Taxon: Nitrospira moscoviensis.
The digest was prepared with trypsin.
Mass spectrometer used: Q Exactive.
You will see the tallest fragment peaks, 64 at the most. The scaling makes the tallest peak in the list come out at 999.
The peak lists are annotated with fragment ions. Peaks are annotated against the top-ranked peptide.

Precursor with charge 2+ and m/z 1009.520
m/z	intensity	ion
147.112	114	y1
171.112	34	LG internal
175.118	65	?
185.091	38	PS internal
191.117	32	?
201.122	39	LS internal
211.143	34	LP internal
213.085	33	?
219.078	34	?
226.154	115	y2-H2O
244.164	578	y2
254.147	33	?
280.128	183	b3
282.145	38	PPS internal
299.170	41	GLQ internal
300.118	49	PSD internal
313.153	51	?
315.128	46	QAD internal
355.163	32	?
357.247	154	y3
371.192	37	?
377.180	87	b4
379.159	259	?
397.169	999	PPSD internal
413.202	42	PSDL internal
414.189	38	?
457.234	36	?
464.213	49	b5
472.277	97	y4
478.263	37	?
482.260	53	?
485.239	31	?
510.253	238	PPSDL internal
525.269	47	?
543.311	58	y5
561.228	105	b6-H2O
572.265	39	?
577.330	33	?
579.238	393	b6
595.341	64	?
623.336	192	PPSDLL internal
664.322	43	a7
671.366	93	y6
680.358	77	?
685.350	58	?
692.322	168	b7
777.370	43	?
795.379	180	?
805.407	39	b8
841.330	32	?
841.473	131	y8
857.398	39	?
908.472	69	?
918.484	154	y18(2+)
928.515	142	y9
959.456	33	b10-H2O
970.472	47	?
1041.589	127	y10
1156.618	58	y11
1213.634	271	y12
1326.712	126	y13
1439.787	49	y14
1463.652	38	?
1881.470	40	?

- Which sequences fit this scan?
  [-17.0265]-QAPPSDLLGDLSGLQADLPK - 0.99

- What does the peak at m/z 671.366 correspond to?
  Identity of m/z 671.366: y6 - the last 6 residues (QADLPK), charge 1+.

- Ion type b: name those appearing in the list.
  b3, b4, b5, b6, b7 and b8.

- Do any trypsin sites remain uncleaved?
  Count: 0.

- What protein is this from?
  LysM domain-containing protein (NITMOv2_2298, A0A0K2GCW8), residues 131 to 150.